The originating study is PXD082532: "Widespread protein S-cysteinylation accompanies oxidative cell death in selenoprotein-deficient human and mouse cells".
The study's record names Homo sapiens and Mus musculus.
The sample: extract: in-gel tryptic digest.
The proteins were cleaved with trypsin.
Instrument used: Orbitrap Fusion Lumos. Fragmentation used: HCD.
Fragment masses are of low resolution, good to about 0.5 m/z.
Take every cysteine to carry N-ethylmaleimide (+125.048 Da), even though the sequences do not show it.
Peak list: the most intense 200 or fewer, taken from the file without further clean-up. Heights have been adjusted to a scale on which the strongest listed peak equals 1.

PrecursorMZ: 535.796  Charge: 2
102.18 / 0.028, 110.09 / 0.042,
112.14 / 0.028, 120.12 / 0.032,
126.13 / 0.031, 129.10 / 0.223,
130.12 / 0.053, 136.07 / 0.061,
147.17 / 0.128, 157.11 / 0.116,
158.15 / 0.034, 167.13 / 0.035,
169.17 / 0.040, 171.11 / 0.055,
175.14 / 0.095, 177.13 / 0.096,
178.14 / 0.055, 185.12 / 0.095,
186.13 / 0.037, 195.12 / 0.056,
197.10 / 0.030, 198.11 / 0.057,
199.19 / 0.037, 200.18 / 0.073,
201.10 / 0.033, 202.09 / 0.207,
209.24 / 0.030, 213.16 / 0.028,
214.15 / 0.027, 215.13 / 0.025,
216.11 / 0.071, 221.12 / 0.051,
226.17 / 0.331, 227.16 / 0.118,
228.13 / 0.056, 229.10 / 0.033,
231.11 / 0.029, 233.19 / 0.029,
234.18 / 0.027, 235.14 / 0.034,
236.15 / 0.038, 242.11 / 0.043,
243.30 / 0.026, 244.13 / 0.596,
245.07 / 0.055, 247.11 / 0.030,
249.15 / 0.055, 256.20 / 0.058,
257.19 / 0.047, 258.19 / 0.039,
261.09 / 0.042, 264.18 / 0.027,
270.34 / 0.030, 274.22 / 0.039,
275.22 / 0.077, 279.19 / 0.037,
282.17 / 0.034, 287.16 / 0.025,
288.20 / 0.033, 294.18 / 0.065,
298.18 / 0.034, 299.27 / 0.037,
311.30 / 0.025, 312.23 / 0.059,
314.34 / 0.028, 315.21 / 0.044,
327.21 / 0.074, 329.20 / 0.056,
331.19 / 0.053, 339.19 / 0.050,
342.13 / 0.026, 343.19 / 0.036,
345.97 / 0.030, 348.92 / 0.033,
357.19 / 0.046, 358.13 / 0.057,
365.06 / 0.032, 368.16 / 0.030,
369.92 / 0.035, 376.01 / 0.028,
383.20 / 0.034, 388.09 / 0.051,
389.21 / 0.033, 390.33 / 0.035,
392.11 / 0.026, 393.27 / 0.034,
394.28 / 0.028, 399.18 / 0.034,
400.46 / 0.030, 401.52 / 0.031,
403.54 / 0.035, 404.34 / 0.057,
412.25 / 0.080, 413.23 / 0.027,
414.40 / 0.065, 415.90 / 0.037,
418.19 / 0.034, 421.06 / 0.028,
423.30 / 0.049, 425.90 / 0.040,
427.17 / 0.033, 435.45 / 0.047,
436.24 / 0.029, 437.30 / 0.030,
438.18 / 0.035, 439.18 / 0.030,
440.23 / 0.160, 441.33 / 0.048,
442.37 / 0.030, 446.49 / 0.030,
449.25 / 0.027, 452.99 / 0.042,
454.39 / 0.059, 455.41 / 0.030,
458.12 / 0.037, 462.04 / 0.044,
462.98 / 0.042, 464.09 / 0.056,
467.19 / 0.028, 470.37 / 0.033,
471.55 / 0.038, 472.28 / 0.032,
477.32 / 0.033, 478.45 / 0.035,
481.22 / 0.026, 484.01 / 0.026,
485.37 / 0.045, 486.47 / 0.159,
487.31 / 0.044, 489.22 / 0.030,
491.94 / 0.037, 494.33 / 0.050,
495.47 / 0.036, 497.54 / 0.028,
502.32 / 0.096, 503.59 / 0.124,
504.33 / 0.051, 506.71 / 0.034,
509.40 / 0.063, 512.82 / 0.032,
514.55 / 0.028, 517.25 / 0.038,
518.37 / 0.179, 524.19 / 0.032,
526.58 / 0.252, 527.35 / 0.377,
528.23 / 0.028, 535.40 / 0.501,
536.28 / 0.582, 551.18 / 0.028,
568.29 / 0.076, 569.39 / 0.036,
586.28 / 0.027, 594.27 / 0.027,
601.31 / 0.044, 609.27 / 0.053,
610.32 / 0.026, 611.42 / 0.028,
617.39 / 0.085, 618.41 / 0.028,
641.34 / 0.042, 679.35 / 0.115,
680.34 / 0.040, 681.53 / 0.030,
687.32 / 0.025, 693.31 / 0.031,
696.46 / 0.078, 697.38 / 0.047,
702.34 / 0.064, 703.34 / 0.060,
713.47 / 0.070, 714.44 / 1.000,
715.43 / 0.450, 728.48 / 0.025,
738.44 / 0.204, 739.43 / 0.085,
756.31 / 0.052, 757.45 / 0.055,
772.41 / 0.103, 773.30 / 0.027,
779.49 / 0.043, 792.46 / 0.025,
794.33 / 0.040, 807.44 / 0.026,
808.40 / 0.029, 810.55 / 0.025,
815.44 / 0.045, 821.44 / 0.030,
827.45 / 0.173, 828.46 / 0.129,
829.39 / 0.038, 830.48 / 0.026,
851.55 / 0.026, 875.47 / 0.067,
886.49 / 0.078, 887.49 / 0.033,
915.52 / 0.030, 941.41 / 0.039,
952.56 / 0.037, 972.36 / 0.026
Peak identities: 714.44 y6; 244.13 b2; 715.43 y6 isotope; 226.17 b2-H2O; 526.58 prec-H2O²⁺; 129.10 y1-H2O; 827.45 y7; 147.17 y1; 502.32 y4; 617.39 y5; 275.22 y2; 216.11 a2; 329.20 a3; 339.19 b3-H2O; 357.19 b3; 618.41 y5 isotope
Possible peptides:
#1 [Acetyl]-SNLPDNLKK, 75%
Precursor neutral mass: 1069.577 Da